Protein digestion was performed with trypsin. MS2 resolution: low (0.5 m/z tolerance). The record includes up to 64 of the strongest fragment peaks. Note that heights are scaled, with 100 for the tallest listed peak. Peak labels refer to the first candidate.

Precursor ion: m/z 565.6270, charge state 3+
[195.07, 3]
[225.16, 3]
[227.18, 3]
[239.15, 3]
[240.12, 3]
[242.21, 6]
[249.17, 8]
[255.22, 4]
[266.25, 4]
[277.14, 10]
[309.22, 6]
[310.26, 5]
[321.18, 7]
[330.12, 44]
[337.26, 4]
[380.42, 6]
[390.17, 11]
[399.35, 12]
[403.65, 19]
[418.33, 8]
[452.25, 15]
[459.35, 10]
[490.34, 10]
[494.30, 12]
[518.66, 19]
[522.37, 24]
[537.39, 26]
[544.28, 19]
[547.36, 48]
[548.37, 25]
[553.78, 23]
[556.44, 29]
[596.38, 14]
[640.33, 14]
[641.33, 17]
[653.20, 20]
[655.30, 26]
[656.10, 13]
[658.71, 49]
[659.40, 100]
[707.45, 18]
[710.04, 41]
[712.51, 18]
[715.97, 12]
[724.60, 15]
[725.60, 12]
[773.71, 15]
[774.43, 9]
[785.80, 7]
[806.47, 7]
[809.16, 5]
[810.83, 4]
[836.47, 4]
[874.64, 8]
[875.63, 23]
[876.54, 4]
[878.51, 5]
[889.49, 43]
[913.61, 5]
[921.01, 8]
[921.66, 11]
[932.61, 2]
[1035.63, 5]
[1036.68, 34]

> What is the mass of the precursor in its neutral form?
Multiplying (m/z − 1.00728) by 3 gives a neutral mass of 1693.859 Da.

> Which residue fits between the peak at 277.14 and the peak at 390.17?
The gap equals 113.03 and corresponds to leucine or isoleucine (L/I), which has a residue mass of 113.08.

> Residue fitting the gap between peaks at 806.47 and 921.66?
The two peaks differ by 115.19; this matches aspartate (D), residue mass 115.03.

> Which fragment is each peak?
399.35 = y(3) +TIR[Label:13C(6)15N(4)], 659.40 = y(5) +PY, 330.12 = y(5) 2+, 806.47 = y(6) +F, 921.66 = y(7) +D, 547.36 = y(9) 2+ +TA, 653.20 = y(11) 2+ +PD, 710.04 = y(12) 2+ +I, 277.14 = b(2) +YI, 390.17 = b(3) +I, 774.43 = b(7), 889.49 = b(8) +D, 1036.68 = b(9) +F, 518.66 = b(9) 2+, 544.28 = y(4)-H2O, 641.33 = y(5)-H2O, 249.17 = a(2), 459.35 = a(4)

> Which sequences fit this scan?
YIIPDTADFPYTIR[Label:13C(6)15N(4)] - 99%